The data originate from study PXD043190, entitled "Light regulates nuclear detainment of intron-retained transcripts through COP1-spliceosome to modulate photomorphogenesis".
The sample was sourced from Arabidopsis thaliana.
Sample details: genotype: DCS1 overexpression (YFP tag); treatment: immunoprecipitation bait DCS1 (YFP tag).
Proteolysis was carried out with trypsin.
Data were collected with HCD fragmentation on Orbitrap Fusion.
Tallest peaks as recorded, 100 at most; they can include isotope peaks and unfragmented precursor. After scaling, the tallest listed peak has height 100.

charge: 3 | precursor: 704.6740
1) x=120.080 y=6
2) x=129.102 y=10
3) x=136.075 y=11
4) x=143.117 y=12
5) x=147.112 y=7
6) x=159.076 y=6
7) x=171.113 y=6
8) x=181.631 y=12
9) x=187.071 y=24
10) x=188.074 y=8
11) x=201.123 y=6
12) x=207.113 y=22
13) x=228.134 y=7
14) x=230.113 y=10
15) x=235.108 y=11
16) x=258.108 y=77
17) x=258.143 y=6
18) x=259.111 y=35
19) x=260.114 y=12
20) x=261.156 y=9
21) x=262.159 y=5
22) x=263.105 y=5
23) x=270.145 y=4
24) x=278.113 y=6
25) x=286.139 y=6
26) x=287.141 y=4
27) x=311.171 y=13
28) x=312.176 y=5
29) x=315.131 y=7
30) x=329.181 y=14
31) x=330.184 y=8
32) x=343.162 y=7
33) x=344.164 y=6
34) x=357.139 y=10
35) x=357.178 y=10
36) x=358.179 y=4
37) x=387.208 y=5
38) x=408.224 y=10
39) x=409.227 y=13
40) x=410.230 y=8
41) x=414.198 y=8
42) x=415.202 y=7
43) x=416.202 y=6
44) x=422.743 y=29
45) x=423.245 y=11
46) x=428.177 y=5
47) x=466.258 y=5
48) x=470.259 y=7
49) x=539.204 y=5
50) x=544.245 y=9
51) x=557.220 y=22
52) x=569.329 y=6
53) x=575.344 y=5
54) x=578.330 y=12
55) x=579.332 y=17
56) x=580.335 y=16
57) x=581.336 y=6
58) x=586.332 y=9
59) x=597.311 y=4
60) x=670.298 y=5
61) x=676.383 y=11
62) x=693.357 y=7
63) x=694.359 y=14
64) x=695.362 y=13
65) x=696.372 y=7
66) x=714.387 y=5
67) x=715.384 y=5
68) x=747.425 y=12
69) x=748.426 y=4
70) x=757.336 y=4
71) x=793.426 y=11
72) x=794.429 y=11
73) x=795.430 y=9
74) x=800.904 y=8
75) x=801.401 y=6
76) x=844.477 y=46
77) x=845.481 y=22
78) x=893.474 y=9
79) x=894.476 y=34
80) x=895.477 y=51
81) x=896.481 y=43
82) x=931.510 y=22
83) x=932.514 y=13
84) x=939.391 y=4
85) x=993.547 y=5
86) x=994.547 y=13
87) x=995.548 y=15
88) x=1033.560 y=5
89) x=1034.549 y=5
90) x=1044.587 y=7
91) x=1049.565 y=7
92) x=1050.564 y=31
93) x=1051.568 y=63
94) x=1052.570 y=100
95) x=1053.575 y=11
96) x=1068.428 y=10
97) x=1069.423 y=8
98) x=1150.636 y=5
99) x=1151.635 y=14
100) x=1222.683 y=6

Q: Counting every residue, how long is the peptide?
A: Residue count: 20.

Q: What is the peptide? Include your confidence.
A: SFYNPGSDAEISPATSLVEK (99%)

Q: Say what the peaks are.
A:
imm(F)	120.080
y1-18	129.102
imm(Y)	136.075
y1	147.112
a2	207.113
b2	235.108
y2-18	258.143
int(PAT)	270.145
int(PGSD)	357.139
int(SPAT)	357.178
int(SPAT) 13C	358.179
y8^2+	422.743
y8^2+ 13C	423.245
int(PGSDA)	428.177
y9^2+	466.258
int(PATSL)	470.259
int(PGSDAE)	557.220
int(PATSLV)	569.329
y5	575.344
y6	676.383
y7	747.425
y7 13C	748.426
y16^2+	800.904
y16^2+ 13C	801.401
y8	844.477
y8 13C	845.481
y9	931.510
y9 13C	932.514
b9	939.391
y10	1044.587
b10	1068.428
b10 13C	1069.423

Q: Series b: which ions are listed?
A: b2, b9 and b10.